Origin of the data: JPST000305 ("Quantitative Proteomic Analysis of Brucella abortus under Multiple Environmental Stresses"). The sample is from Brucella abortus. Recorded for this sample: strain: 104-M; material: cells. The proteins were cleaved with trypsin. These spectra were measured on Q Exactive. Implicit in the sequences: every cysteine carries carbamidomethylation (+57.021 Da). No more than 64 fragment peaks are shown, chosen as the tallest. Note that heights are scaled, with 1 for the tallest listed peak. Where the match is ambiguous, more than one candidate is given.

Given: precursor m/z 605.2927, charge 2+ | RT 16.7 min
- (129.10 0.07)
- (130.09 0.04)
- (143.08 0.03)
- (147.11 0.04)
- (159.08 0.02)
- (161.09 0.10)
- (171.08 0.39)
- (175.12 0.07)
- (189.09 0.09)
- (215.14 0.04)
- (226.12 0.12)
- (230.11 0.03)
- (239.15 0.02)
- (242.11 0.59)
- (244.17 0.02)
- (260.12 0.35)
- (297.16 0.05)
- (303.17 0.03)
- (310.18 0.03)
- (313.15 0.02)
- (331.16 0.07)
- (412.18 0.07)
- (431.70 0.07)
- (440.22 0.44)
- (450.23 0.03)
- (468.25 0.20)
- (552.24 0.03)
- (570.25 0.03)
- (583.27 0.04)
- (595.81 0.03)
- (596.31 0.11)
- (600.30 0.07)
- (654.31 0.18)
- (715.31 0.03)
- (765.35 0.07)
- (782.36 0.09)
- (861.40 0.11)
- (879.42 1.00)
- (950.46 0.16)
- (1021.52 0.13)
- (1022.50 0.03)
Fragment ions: 147.11 [y1 +K] | 310.18 [y2 +Y] | 468.25 [y4 +GT] | 583.27 [y5 +D] | 654.31 [y6 +A] | 782.36 [y7 +Q] | 879.42 [y8 +P] | 440.22 [y8++] | 950.46 [y9 +A] | 189.09 [b2 +TS] | 260.12 [b3 +A] | 331.16 [b4 +A] | 129.10 [y1-H2O] | 130.09 [y1-NH3] | 450.23 [y4-H2O] | 765.35 [y7-NH3] | 431.70 [y8-NH3++] | 171.08 [b2-H2O] | 242.11 [b3-H2O] | 313.15 [b4-H2O] | 161.09 [a2] | 303.17 [a4] | 143.08 [AA internal] | 159.08 [SA internal] | 226.12 [PQ internal] | 230.11 [SAA internal] | 297.16 [APQ internal] | 412.18 [PQAD internal] | 570.25 [PQADGT internal]
Top candidate: TSAAPQADGTYK (0.99)
Elemental formula: C51H80N14O20; Calculated monoisotopic mass: 1208.5673 Da; Taxon: Brucella abortus; Precursor neutral mass: 1208.571 Da; Order not fixed by the main ion series: T1-S2, G9-T10